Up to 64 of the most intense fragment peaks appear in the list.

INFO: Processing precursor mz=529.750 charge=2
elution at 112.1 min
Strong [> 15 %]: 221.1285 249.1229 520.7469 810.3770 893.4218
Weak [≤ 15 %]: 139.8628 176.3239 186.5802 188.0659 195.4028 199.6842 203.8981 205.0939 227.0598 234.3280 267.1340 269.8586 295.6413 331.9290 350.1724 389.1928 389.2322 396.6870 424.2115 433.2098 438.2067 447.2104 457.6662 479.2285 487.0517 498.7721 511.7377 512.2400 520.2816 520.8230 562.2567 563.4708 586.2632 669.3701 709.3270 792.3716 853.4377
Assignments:
267.1340	y2
562.2567	y5
709.3270	y6
810.3770	y7
479.2285	y8++
249.1229	b2
350.1724	b3
792.3716	b7
396.6870	b7++
893.4218	b8
447.2104	b8++
438.2067	b8-H2O++
221.1285	a2
520.7469	precursor-H2O++
Sequences that fit:
  TFTFSHATF [very strong, 99%]
Modifications: none
Matched intensity: 69%
Cleavages seen: 6 of 8
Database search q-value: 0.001
Protein's organism: Homo sapiens
Order not shown by the fragments: S5-A7

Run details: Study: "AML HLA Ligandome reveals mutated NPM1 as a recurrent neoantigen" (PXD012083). Species sampled: Homo sapiens. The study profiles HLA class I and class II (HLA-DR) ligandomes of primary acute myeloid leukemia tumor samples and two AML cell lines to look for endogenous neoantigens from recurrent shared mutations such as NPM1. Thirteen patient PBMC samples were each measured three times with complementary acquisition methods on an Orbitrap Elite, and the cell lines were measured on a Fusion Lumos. The sample: material: peripheral blood mononuclear cells; clinical group: acute myeloid leukemia; extract: HLA-bound peptides (immunoprecipitation). These are peptides measured without any protease digest. The spectra were recorded with CID fragmentation.